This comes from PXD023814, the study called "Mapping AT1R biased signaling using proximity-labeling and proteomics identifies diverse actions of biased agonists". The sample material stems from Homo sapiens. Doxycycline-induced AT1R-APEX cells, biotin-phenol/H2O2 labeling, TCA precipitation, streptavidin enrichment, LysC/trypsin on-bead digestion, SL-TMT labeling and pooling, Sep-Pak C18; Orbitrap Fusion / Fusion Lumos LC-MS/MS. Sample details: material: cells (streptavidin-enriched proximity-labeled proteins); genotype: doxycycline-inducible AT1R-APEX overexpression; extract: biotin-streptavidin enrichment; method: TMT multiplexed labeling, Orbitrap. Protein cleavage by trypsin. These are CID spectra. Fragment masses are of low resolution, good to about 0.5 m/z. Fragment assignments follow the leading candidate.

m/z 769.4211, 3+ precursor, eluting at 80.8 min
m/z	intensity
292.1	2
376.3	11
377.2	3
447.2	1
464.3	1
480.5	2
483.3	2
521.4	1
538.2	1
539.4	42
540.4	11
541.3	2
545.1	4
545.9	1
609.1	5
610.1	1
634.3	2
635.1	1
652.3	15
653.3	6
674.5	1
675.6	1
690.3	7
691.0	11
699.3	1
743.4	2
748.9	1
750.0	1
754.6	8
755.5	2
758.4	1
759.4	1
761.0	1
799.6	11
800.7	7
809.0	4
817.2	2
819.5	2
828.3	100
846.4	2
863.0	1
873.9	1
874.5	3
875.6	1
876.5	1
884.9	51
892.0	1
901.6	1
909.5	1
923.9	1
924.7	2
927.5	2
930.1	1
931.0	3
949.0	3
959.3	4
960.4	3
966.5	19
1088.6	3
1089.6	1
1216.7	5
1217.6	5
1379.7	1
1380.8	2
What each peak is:
b(12)^2+: 828.3
b(13)^2+: 884.9
y(2): 539.4
y(3): 652.3
y(1): 376.3
y(4): 799.6
y(2) iso1: 540.4
b(11)^2+: 754.6
y(4) iso1: 800.7
b(10)^2+: 690.3
y(3) iso1: 653.3
b(9)^2+: 609.1
b(9): 1216.7
b(9) iso1: 1217.6
b(8)^2+: 545.1
y(1) iso1: 377.2
b(8): 1088.6
b(6): 846.4
b(8) iso1: 1089.6
b(10): 1379.7
Leading candidate: (+229.16)-PGVFTDIEQYQFIYK(+229.16)
Assignment confidence: 99%
Elemental formula: C105[13C]8H166N20[15N]2O29
Theoretical neutral mass: 2305.2400 Da
Explained intensity: 75%
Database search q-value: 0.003
Protein match: Receptor-type tyrosine-protein phosphatase gamma (PTPRG, P23470)
Species: Homo sapiens